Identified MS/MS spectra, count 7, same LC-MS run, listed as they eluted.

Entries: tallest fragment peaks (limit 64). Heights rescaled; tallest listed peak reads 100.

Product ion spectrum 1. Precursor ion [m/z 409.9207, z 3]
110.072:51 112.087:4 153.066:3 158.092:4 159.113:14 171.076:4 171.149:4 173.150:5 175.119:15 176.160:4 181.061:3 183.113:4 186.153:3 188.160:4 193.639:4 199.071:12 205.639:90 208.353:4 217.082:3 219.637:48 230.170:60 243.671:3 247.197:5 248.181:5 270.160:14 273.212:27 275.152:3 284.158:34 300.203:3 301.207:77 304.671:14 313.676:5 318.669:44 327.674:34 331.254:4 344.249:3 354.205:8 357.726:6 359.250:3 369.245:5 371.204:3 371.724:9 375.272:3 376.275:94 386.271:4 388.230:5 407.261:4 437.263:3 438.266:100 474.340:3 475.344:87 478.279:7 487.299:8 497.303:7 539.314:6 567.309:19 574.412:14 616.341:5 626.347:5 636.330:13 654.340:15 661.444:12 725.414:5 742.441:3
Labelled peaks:
376.275 → y(1) +K[TMT6plex]
475.344 → y(2) +V
574.412 → y(3) +V
661.444 → y(4) +S
301.207 → b(1) +[TMT6plex]-A
438.266 → b(2) +H
219.637 → b(2)^2+
567.309 → b(3) +E
284.158 → b(3)^2+
654.340 → b(4) +S
327.674 → b(4)^2+
359.250 → y(1)-17
275.152 → b(3)-18^2+
636.330 → b(4)-18
318.669 → b(4)-18^2+
273.212 → a(1)
539.314 → a(3)
626.347 → a(4)
199.071 → int. ES-18
217.082 → int. ES
110.072 → Imm-H
230.170 → intact tag
Best candidate: [TMT6plex]-AHESVVK[TMT6plex]
Probability correct: 0.99
Competing matches: none in contention
Mass error: +1.1 ppm | Residues whose order the peaks leave open: none

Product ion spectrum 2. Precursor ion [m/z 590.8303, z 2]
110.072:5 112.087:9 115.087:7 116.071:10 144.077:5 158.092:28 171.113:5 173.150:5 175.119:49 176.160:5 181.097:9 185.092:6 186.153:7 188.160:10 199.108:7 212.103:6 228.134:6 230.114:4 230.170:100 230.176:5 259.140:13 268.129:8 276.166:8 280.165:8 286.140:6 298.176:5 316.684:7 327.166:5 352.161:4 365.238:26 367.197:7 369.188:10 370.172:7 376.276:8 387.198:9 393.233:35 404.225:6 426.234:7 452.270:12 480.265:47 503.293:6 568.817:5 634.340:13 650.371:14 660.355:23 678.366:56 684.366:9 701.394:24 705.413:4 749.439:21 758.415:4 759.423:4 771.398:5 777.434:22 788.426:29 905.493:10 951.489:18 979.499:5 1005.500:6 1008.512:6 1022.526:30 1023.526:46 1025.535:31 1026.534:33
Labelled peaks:
175.119 → y(1) +R
276.166 → y(2) +T
404.225 → y(3) +Q
503.293 → y(4) +V
701.394 → y(6) +PT
788.426 → y(7) +S
393.233 → b(1) +[TMT6plex]-Y
480.265 → b(2) +S
678.366 → b(4) +PT
777.434 → b(5) +V
905.493 → b(6) +Q
158.092 → y(1)-17
259.140 → y(2)-17
387.198 → y(3)-17
684.366 → y(6)-17
771.398 → y(7)-17
660.355 → b(4)-18
759.423 → b(5)-18
365.238 → a(1)
452.270 → a(2)
650.371 → a(4)
749.439 → a(5)
171.113 → int. PT-28
181.097 → int. PT-18
185.092 → int. SP
199.108 → int. PT
212.103 → int. QT-18
228.134 → int. VQ
230.114 → int. QT
268.129 → int. SPT-18
280.165 → int. PTV-18
286.140 → int. SPT
298.176 → int. PTV
426.234 → int. PTVQ
112.087 → Imm-R-17
230.170 → intact tag
Best candidate: [TMT6plex]-YSPTVQTR
Probability correct: 0.99
Competing matches: none in contention
Mass error: +0.8 ppm | Residues whose order the peaks leave open: P3-T4

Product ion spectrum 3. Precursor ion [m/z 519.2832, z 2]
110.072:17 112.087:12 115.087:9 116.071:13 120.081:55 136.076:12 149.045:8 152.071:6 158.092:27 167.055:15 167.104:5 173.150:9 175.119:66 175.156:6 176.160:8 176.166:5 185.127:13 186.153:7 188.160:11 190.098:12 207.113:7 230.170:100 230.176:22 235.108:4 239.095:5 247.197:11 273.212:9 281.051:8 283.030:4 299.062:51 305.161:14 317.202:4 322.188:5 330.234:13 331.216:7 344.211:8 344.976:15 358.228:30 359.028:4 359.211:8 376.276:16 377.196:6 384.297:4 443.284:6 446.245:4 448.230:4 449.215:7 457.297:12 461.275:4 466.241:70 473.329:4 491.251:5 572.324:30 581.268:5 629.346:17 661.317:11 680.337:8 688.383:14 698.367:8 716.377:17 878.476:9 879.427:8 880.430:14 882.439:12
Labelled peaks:
175.119 → y(1) +R
322.188 → y(2) +F
466.241 → y(4) +GS
581.268 → y(5) +D
680.337 → y(6) +V
358.228 → b(1) +[TMT6plex]-Q
457.297 → b(2) +V
572.324 → b(3) +D
629.346 → b(4) +G
716.377 → b(5) +S
158.092 → y(1)-17
305.161 → y(2)-17
448.230 → y(4)-18
449.215 → y(4)-17
698.367 → b(5)-18
330.234 → a(1)
688.383 → a(5)
207.113 → int. SF-28
235.108 → int. SF
112.087 → Imm-R-17
120.081 → Imm-F
230.170 → intact tag
Best candidate: [TMT6plex]-QVDGSFR
Probability correct: 0.99
Competing matches: none in contention
Mass error: +1.3 ppm | Residues whose order the peaks leave open: none

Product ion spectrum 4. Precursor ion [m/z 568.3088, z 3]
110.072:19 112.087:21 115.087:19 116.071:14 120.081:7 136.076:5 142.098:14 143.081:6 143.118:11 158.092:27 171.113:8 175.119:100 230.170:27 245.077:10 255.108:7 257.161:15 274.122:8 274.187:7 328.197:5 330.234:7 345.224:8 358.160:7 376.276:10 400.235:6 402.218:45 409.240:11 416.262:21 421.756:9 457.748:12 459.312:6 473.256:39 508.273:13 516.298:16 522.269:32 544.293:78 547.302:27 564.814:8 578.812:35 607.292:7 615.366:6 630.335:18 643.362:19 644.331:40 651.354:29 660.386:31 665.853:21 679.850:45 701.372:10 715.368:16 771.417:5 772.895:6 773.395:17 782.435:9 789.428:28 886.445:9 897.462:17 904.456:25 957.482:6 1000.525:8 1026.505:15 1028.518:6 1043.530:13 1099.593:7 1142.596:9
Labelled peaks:
175.119 → y(1) +R
274.187 → y(2) +V
345.224 → y(3) +A
416.262 → y(4) +A
547.302 → y(5) +M
660.386 → y(6) +L
789.428 → y(7) +E
904.456 → y(8) +D
651.354 → y(12)^2+
402.218 → b(2) +[TMT6plex]-GD
473.256 → b(3) +A
544.293 → b(4) +A
643.362 → b(5) +V
400.235 → b(6)^2+ +R
457.748 → b(7)^2+ +D
1043.530 → b(8) +E
522.269 → b(8)^2+
578.812 → b(9)^2+ +L
644.331 → b(10)^2+ +M
679.850 → b(11)^2+ +A
715.368 → b(12)^2+ +A
158.092 → y(1)-17
257.161 → y(2)-17
328.197 → y(3)-17
771.417 → y(7)-18
886.445 → y(8)-18
1142.596 → y(10)-17
782.435 → b(6)-17
897.462 → b(7)-17
1026.505 → b(8)-17
516.298 → a(4)
615.366 → a(5)
115.087 → int. AA-28
143.081 → int. AA
143.118 → int. AV-28
171.113 → int. AV
245.077 → int. DE
274.122 → int. MAA
358.160 → int. DEL
112.087 → Imm-R-17
230.170 → intact tag
Best candidate: [TMT6plex]-GDAAVRDELMAAVR
Probability correct: 0.99
Competing matches: none in contention
Mass error: +0.6 ppm | Residues whose order the peaks leave open: G1-D2

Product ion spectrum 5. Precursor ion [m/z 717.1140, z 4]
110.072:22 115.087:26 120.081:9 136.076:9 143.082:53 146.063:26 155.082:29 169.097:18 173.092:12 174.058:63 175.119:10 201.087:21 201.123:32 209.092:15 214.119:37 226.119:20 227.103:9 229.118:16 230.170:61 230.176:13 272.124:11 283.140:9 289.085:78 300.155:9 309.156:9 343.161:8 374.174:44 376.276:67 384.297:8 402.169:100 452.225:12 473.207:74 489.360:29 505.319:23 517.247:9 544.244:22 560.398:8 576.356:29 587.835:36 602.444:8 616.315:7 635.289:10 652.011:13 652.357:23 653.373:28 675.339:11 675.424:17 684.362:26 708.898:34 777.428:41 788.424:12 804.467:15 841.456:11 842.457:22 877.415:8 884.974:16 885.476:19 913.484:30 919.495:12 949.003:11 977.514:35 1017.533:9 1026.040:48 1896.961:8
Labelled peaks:
376.276 → y(1) +K[TMT6plex]
505.319 → y(2) +E
576.356 → y(3) +A
675.424 → y(4) +V
804.467 → y(5) +E
919.495 → y(6) +D
587.835 → y(8)^2+ +VR
652.357 → y(9)^2+ +E
708.898 → y(10)^2+ +L
777.428 → y(11)^2+ +H
841.456 → y(12)^2+ +Q
884.974 → y(13)^2+ +S
913.484 → y(14)^2+ +G
949.003 → y(15)^2+ +A
977.514 → y(16)^2+ +G
652.011 → y(16)^3+
1026.040 → y(17)^2+ +P
684.362 → y(17)^3+
174.058 → b(1) +[Acetyl]-M
289.085 → b(2) +D
402.169 → b(3) +L
473.207 → b(4) +A
544.244 → b(5) +A
1017.533 → y(17)-17^2+
146.063 → a(1)
374.174 → a(3)
115.087 → int. AA-28
143.082 → int. AA
155.082 → int. PG
173.092 → int. AE-28
201.087 → int. AE
201.123 → int. DL-28
209.092 → int. EP-18
214.119 → int. AAA
226.119 → int. PGA
227.103 → int. EP
229.118 → int. DL
272.124 → int. AAE
283.140 → int. PGAG
300.155 → int. DLA
343.161 → int. AAAE
110.072 → Imm-H
230.170 → intact tag
885.476 → y(13)^2+ isotope
Best candidate: [Acetyl]-MDLAAAAEPGAGSQHLEVRDEVAEK[TMT6plex]
Probability correct: 0.99
Competing matches: none in contention
Mass error: +3.2 ppm | Residues whose order the peaks leave open: A6-E8, V18-R19

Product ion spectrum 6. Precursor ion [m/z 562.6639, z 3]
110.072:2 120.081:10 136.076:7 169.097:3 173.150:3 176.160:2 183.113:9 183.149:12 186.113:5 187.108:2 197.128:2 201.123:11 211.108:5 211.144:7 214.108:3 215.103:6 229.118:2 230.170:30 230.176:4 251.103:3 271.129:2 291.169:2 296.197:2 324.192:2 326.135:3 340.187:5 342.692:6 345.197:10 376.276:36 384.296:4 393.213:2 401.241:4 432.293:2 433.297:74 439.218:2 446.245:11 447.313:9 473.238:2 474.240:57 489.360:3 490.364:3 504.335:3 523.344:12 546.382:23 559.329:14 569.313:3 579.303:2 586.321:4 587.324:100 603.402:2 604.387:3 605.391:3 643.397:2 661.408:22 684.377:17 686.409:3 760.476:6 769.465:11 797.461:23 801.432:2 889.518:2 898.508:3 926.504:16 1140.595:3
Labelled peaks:
376.276 → y(1) +K[TMT6plex]
433.297 → y(2) +G
546.382 → y(3) +L
661.408 → y(4) +D
760.476 → y(5) +V
889.518 → y(6) +E
345.197 → b(1) +[TMT6plex]-D
474.240 → b(2) +E
587.324 → b(3) +L
684.377 → b(4) +P
797.461 → b(5) +I
926.504 → b(6) +E
1140.595 → b(8) +VD
643.397 → y(4)-18
569.313 → b(3)-18
446.245 → a(2)
559.329 → a(3)
769.465 → a(5)
898.508 → a(6)
183.149 → int. LP-28
187.108 → int. VD-28
201.123 → int. EV-28
211.108 → int. EV-18
211.144 → int. LP
215.103 → int. VD
229.118 → int. EV
340.187 → int. ELP
230.170 → intact tag
Best candidate: [TMT6plex]-DELPIEVDLGK[TMT6plex]
Probability correct: 0.99
Competing matches: none in contention
Mass error: +2.7 ppm | Residues whose order the peaks leave open: none

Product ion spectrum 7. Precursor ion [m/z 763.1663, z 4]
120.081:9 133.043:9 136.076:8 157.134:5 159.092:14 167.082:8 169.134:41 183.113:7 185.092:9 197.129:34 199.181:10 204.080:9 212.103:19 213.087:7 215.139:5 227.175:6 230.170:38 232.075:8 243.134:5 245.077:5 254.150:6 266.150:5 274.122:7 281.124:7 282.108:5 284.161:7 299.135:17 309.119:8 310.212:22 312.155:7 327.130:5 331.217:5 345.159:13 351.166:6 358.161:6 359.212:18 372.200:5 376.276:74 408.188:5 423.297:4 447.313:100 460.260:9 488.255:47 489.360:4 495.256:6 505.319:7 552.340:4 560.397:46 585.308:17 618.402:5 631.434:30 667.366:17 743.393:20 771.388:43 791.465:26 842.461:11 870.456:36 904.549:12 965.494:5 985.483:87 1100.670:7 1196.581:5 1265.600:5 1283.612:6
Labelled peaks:
376.276 → y(1) +K[TMT6plex]
447.313 → y(2) +A
560.397 → y(3) +L
631.434 → y(4) +A
791.465 → y(5) +C[Carbamidomethyl]
904.549 → y(6) +L
1100.670 → y(8) +PV
359.212 → b(1) +[TMT6plex]-E
488.255 → b(2) +E
585.308 → b(3) +P
771.388 → b(4) +W
870.456 → b(5) +V
985.483 → b(6) +D
1196.581 → b(8) +PN
1283.612 → b(9) +S
1265.600 → b(9)-18
331.217 → a(1)
460.260 → a(2)
743.393 → a(4)
842.461 → a(5)
167.082 → int. SP-18
169.134 → int. PV-28
185.092 → int. SP
197.129 → int. PV
199.181 → int. LL-28
204.080 → int. C[Carbamidomethyl]A-28
212.103 → int. PN
213.087 → int. DP
215.139 → int. LE-28
227.175 → int. LL
232.075 → int. C[Carbamidomethyl]A
243.134 → int. LE
245.077 → int. ED
266.150 → int. SPV-18
274.122 → int. LC[Carbamidomethyl]
281.124 → int. PNS-18
284.161 → int. SPV
299.135 → int. PNS
310.212 → int. PVL
312.155 → int. VDP
327.130 → int. DPN
345.159 → int. LC[Carbamidomethyl]A
358.161 → int. LED
423.297 → int. PVLL
495.256 → int. PNSPV
552.340 → int. PVLLE
667.366 → int. PVLLED
133.043 → Imm-C(cam)
159.092 → Imm-W
230.170 → intact tag
Best candidate: [TMT6plex]-EEPWVDPNSPVLLEDPVLC[Carbamidomethyl]ALAK[TMT6plex]
Probability correct: 0.99
Competing matches: none in contention
Mass error: +3.7 ppm | Residues whose order the peaks leave open: P7-N8, P10-D15, P16-V17

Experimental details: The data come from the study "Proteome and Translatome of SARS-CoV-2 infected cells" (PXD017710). Sample organism: Homo sapiens. Experimental condition: run type: fraction series; material: cells; fraction: 3. Proteins were digested with trypsin. Spectra were recorded on Q Exactive HF using HCD fragmentation.